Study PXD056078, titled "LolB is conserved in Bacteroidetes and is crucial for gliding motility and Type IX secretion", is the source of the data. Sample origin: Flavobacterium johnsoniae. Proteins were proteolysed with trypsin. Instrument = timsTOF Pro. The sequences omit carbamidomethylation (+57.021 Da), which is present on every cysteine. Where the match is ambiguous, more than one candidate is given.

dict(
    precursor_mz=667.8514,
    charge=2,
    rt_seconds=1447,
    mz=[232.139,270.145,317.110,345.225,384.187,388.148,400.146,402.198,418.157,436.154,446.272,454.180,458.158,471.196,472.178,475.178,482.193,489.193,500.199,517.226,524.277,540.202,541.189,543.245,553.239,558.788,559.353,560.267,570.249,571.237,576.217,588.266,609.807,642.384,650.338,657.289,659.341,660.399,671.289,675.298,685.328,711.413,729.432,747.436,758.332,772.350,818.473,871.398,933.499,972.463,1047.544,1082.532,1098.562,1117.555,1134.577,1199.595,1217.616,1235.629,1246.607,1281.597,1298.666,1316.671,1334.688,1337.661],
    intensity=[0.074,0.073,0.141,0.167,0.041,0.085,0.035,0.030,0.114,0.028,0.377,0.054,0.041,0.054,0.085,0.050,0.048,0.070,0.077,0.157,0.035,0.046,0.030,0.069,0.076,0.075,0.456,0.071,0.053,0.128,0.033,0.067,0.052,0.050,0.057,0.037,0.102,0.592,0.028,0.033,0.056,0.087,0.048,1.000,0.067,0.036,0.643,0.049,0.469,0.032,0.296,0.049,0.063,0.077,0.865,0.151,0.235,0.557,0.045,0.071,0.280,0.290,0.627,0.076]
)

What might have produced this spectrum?
VTSNDASTLTIGR (confident, 99%)

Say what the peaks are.
232.139 -> y2; 345.225 -> y3; 446.272 -> y4; 559.353 -> y5; 660.399 -> y6; 747.436 -> y7; 818.473 -> y8; 933.499 -> y9; 1047.544 -> y10; 524.277 -> y10²⁺; 1134.577 -> y11; 1235.629 -> y12; 402.198 -> b4; 517.226 -> b5; 588.266 -> b6; 675.298 -> b7; 729.432 -> y7-H2O; 1117.555 -> y11-NH3; 558.788 -> y11-H2O²⁺; 1217.616 -> y12-H2O; 609.807 -> y12-NH3²⁺; 270.145 -> b3-H2O; 384.187 -> b4-H2O; 500.199 -> b5-NH3; 570.249 -> b6-H2O; 571.237 -> b6-NH3; 657.289 -> b7-H2O; 758.332 -> b8-H2O; 972.463 -> b10-H2O; 560.267 -> a6; 659.341 -> p-NH3²⁺; 1334.688 -> p; 317.110 -> internal-SND; 388.148 -> internal-SNDA; 418.157 -> internal-TSND

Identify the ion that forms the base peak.
The annotation at m/z 747.436 is y7, which stands for the last 7 residues (STLTIGR), charge 1+.

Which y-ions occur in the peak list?
y2, y3, y4, y5, y6, y7, y8, y9, y10, y11 and y12.

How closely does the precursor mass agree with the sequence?
The calculated m/z is 667.8492, so the error is +3.4 ppm.